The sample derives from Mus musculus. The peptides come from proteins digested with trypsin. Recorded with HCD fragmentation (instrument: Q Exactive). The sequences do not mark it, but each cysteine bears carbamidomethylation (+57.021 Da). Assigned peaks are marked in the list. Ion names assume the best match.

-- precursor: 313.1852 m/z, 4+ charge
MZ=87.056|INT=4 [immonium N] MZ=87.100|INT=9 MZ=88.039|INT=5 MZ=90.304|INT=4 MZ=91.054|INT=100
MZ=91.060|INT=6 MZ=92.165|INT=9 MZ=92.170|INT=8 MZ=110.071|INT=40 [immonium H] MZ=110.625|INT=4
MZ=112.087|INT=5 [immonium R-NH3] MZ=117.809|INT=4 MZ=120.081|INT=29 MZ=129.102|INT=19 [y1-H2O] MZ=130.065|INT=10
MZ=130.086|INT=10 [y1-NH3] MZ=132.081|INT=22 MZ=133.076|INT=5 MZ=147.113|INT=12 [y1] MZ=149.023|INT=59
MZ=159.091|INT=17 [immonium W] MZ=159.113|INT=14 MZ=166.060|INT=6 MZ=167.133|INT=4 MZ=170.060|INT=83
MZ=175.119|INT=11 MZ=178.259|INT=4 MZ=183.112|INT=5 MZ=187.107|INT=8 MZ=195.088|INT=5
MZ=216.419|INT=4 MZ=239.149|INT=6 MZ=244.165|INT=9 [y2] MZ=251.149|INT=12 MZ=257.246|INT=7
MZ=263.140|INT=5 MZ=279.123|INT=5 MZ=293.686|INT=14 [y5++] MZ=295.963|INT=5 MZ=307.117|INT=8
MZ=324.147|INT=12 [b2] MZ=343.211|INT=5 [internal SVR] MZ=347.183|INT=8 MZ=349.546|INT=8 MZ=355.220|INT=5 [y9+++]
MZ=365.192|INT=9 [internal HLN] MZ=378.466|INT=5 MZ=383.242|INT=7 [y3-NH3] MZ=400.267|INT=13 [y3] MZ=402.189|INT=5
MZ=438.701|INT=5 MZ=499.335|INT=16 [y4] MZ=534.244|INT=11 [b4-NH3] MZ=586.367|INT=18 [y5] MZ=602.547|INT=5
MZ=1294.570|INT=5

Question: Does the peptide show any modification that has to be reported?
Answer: No.

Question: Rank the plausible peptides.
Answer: WHLNLSVRPK
Confidence: 0.99

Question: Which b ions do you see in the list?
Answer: b2.

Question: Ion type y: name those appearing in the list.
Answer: y1, y2, y3, y4, y5 and y9.

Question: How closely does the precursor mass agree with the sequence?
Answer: The error is +2.1 ppm relative to the theoretical m/z of 313.1846.